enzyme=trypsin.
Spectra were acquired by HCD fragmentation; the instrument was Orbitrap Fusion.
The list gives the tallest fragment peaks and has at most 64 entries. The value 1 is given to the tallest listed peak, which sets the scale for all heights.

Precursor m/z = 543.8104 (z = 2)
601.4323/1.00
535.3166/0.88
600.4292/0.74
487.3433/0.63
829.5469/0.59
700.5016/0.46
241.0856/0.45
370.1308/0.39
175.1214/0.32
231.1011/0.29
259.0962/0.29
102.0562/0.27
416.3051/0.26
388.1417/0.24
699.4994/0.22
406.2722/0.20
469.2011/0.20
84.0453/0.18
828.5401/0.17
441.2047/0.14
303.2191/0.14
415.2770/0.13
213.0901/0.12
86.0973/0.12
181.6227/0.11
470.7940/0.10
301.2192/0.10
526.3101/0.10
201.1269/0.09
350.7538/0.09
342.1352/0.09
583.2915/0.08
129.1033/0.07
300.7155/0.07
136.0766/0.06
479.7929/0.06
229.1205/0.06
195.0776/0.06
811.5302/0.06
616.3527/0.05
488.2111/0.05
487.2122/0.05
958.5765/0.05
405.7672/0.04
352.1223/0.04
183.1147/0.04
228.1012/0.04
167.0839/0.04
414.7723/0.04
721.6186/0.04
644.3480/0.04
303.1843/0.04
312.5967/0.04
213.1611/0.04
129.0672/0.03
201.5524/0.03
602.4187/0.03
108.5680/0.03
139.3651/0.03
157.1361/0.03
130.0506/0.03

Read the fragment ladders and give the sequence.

At charge 2+, a precursor m/z of 543.8104 gives a neutral mass of 1085.606 Da.

y series (read from the C-terminus; start 19.018, water plus a proton):
y1 175.1214: +156.1036 = R
y2 303.2191: +128.0977 = K
y3 416.3051: +113.0860 = L/I
y4 487.3433: +71.0382 = A
y5 600.4292: +113.0859 = L/I
y6 699.4994: +99.0702 = V
y7 828.5401: +129.0407 = E
Between the last y ion and the whole peptide (MH+): 258.07 = tentatively E + E

The b ladder begins at 1.007 (a proton) and is read from the N-terminus:
b2 259.0962: +258.0889 = tentatively E + E
b3 388.1417: +129.0455 = E
b4 487.2122: +99.0705 = V

Result: [258.0889 Da]EVLALKR, incomplete where a mass is shown. L stands for leucine or isoleucine, which have the same mass.

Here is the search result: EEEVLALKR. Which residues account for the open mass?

- EE: calculated 258.085, observed 258.0889
Peptide mass: 1085.608 Da (calculated).

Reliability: 99%
Fragment annotation:
84.0453 imm(E-H2O)
86.0973 imm(L/I)
102.0562 a1
175.1214 y1
201.1269 int. EV-CO
213.1611 int. VL
229.1205 int. EV
231.1011 a2
241.0856 b2-H2O
259.0962 b2
300.7155 y5 2+
303.2191 y2
370.1308 b3-H2O
388.1417 b3
405.7672 y7-H2O 2+
414.7723 y7 2+
416.3051 y3
469.2011 b4-H2O
487.2122 b4
487.3433 y4
600.4292 y5
699.4994 y6
828.5401 y7